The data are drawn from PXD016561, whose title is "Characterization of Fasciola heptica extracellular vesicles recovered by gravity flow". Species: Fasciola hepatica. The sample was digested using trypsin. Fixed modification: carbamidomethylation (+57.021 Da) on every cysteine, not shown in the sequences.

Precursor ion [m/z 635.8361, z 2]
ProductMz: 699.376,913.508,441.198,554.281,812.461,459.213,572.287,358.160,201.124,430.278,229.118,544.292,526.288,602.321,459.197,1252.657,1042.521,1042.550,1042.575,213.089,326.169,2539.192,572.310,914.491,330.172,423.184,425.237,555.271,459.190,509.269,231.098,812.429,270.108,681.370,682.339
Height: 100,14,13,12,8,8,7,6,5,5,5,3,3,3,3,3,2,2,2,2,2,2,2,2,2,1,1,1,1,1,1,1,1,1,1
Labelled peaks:
a2	201.124
b2	229.118
internal ET	231.098
internal PGD	270.108
b3	358.160
y4	430.278
b4-H2O	441.198
b4	459.213
b5-H2O	554.281
b5	572.287
y6	602.321
y7-H2O	681.370
y7	699.376
y8	812.461
y9	913.508
y10	1042.550
Top candidate: DLETLPGDAALR
Posterior probability: 99%
Close rivals: -
Modified residues: none
Molecular formula: C54H91N15O20
Monoisotopic mass: 1269.6565 Da
Precursor mass error: +0.9 ppm
Explained intensity: 84%
Bonds covered: 6 of 11
Organism: Fasciola hepatica
Observed mass: 1269.658 Da
Order taken from the database: D1-L2, G7-D8, A9-R12